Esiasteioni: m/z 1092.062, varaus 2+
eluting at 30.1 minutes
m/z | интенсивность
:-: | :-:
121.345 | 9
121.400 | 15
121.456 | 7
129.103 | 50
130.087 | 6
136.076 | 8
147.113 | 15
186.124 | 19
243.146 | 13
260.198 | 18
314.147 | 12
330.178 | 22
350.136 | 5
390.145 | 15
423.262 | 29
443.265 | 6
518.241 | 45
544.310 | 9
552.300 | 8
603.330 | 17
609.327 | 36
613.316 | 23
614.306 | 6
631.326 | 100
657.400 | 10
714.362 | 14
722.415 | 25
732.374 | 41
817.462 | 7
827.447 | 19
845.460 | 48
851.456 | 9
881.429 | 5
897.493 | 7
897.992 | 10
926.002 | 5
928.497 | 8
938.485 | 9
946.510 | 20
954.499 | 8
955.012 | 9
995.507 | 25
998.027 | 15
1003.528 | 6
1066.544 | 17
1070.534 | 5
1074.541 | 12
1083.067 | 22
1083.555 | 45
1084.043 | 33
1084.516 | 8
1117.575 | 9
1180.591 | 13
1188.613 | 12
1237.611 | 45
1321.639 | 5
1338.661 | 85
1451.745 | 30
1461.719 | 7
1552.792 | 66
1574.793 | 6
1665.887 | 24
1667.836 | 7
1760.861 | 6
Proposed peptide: GMSGGKITITGNAGSELGEYLK (0.99)
Calculated monoisotopic mass: 2182.0940 Da
Matched intensity: 86%
Bond coverage: 19 of 21
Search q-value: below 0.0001
Protein: Tungsten-containing formylmethanofuran dehydrogenase 2 subunit C (fwdC, P0CW43)
Position in protein: 143-164
Taxon: Methanococcus maripaludis
Measured neutral mass: 2182.109 Da
Peak annotations:
129.103 y1-H2O
130.087 y1-NH3
136.076 immonium Y
147.113 y1
186.124 internal GK
243.146 internal GGK
260.198 y2
330.178 internal SGGK
350.136 internal GEY
390.145 b5
423.262 y3
518.241 b6
552.300 y4
603.330 a7
609.327 y5
613.316 b7-H2O
614.306 b7-NH3
631.326 b7
714.362 b8-H2O
722.415 y6
732.374 b8
817.462 a9
827.447 b9-H2O
845.460 b9
851.456 y7
897.493 y17 2+
897.992 y17 2+ isotope
926.002 y18 2+
928.497 b10-H2O
938.485 y8
946.510 b10
995.507 y9
998.027 y20 2+
1003.528 b11
1066.544 y10
1083.555 precursor-NH3 2+
1117.575 b12
1180.591 y11
1188.613 b13
1237.611 y12
1321.639 y13-NH3
1338.661 y13
1451.745 y14
1461.719 b16
1552.792 y15
1574.793 b17
1665.887 y16
1760.861 b19

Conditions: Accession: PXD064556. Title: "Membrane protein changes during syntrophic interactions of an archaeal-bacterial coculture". The study covers Nitratidesulfovibrio vulgaris str. Hildenborough and Methanococcus maripaludis S2. Conditions of this sample: material: whole cells; medium: CCMA medium, anaerobic, 37 °C; time: stationary phase. Proteolytic enzyme: trypsin. Spectra were recorded on Orbitrap Exploris 480 using HCD fragmentation.